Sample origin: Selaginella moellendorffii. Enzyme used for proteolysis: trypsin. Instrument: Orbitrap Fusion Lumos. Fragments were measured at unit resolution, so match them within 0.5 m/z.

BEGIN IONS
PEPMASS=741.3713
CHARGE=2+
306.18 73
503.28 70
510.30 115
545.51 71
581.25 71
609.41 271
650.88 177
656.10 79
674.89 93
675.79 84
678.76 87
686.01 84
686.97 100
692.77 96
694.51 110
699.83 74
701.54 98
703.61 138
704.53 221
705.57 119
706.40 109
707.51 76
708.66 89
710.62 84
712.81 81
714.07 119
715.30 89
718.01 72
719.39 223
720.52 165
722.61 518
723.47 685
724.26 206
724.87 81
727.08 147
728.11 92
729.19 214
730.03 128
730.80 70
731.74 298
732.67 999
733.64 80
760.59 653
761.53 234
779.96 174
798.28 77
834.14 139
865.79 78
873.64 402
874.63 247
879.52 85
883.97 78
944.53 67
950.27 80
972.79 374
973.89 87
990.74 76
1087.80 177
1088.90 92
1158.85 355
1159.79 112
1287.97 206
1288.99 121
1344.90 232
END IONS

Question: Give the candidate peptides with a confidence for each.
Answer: HGEADVIGSAAEAVR
Confidence: 0.99
Could also be: -

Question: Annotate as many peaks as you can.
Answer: p-H2O^2 at 732.67; y8 at 760.59; b7 at 722.61; y9 at 873.64; y10 at 972.79; y12 at 1158.85; b6 at 609.41; y9 isotope at 874.63; y14 at 1344.90; b7-H2O at 704.53; y13 at 1287.97; y11 at 1087.80; y7 at 703.61; y13 isotope at 1288.99; b7-H2O isotope at 705.57; b5 at 510.30; y12 isotope at 1159.79; y11 isotope at 1088.90; y10 isotope at 973.89; b11-H2O at 990.74; y5 at 545.51

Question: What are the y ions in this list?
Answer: y5, y7, y8, y9, y10, y11, y12, y13 and y14.

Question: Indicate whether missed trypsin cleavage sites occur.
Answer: No.